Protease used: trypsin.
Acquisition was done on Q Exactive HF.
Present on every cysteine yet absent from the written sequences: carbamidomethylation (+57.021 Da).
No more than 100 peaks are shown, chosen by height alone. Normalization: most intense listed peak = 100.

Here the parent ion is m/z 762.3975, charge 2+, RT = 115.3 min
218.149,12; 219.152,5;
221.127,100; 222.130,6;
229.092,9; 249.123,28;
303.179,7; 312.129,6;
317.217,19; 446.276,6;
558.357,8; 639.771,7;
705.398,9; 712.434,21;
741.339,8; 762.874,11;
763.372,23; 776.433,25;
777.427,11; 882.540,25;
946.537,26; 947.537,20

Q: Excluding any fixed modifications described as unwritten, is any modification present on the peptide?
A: Yes. The peptide carries the following: oxidation on M9.

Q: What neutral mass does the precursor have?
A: 1522.780 Da = 2 × (m/z − 1.00728).

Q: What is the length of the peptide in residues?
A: 14 residues.

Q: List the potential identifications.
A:
1. TFNNTGIAM(ox)LQVAK 99%

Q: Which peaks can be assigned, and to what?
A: 218.149 [y2], 221.127 [a2], 222.130 [a2 13C], 229.092 [internal-NN], 249.123 [b2], 317.217 [y3], 558.357 [y5], 705.398 [y6], 712.434 [y7-CH4SO], 776.433 [y7], 882.540 [y9-CH4SO], 946.537 [y9], 947.537 [y9 13C]